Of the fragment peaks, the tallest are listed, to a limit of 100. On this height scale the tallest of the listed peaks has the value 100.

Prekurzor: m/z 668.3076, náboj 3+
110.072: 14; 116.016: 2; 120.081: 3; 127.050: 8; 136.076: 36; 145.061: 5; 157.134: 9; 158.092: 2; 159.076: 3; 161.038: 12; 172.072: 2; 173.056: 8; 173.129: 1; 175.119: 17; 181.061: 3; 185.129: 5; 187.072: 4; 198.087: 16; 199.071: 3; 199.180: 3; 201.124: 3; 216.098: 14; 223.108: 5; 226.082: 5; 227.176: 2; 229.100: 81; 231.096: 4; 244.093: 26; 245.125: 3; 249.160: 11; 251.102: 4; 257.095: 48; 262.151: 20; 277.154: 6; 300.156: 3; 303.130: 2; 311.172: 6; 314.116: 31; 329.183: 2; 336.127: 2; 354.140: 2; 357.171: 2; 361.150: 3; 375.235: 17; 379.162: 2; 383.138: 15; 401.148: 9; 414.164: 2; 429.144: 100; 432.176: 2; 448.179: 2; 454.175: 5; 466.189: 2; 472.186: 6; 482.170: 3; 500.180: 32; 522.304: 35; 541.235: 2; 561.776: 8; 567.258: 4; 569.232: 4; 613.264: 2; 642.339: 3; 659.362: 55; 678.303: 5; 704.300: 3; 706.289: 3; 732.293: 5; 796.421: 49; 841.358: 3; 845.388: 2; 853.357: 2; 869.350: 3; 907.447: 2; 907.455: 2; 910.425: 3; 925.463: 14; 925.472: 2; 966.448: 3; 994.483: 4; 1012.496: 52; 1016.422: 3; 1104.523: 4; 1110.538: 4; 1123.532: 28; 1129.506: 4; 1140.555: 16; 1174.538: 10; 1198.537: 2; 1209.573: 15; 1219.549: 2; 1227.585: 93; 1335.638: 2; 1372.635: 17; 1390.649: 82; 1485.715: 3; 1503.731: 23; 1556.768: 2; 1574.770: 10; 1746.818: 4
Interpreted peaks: 175.12 y1, 262.15 y2, 375.24 y3, 522.30 y4, 659.36 y5, 796.42 y6, 925.46 y7, 1012.50 y8, 1140.56 y9, 1227.59 y10, 1390.65 y11, 1503.73 y12, 1574.77 y13, 1746.82 y15, 257.10 b2, 314.12 b3, 429.14 b4, 500.18 b5, 613.26 b6, 158.09 y1-NH3, 245.13 y2-NH3, 642.34 y5-NH3, 907.46 y7-H2O, 994.48 y8-H2O, 1123.53 y9-NH3, 561.78 y9-H2O(2+), 1209.57 y10-H2O, 1372.64 y11-H2O, 1485.72 y12-H2O, 1556.77 y13-H2O, 482.17 b5-H2O, 116.02 a1, 229.10 a2, 401.15 a4, 472.19 a5, 145.06 int(GD-CO), 157.13 int(AL-CO), 159.08 int(DA-CO), 173.06 int(GD), 173.13 int(IS-CO), 185.13 int(AL), 187.07 int(DA), 198.09 int(SQ-H2O), 201.12 int(IS), 216.10 int(SQ), 223.11 int(YS-CO), 244.09 int(GDA), 249.16 int(LY-CO), 251.10 int(YS), 277.15 int(LY), 300.16 int(DAL), 303.13 int(SQS), 354.14 int(SEH), 361.15 int(YSQ-H2O), 379.16 int(YSQ), 110.07 imm H, 120.08 imm F, 136.08 imm Y
Ranked matches:
- C(+39.99)IGDALYSQSEHHFISR	75%
Observed mass: 2001.901 Da

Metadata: The study covers Spodoptera frugiperda and Trichoplusia ni. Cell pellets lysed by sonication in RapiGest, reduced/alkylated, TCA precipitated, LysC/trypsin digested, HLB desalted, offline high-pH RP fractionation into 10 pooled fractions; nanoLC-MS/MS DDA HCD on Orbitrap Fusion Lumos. Sample conditions: strain: Sf21; material: cells; extract: tryptic peptides, high pH reversed-phase prefractionated; method: MaxQuant Andromeda peak list, HCD FTMS. Proteolysis: trypsin. Fragment peaks have been charge-reduced to 1+ wherever their charge could be determined.